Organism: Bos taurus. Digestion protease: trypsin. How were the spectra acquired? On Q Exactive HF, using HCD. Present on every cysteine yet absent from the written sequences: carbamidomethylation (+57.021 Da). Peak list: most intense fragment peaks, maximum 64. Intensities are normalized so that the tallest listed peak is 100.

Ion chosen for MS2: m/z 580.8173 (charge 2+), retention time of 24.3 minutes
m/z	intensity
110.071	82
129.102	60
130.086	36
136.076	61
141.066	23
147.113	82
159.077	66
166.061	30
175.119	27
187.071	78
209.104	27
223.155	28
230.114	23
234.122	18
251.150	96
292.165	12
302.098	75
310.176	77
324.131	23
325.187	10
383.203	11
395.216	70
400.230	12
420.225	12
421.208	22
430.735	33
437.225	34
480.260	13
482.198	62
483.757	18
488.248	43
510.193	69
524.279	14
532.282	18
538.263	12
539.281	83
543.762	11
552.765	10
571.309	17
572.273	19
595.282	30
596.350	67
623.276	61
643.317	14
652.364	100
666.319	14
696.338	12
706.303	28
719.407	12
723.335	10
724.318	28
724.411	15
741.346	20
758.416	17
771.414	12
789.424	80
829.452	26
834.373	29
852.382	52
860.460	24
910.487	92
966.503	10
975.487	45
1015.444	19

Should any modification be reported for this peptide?
No reportable modification.

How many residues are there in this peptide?
Length: 10 residues.

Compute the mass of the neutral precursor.
1159.620 Da, calculated as (m/z − 1.00728) × 2.

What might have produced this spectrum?
LHWQPVPGAR
Confidence in the match: 99%

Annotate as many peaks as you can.
H immonium: 110.071
y1: 175.119
a2: 223.155
b2: 251.150
internal QPV: 325.187
y4-NH3: 383.203
y4: 400.230
b3: 437.225
y9++: 524.279
y6: 596.350
y7: 724.411
y8: 910.487

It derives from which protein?
Collagen alpha-1(VII) chain (COL7A1, A0AAA9TK71), residues 882 to 891.

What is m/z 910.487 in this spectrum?
The peak at m/z 910.487 comes from y8, that is, the last 8 residues (WQPVPGAR), charge 1+.

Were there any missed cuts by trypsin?
None were missed.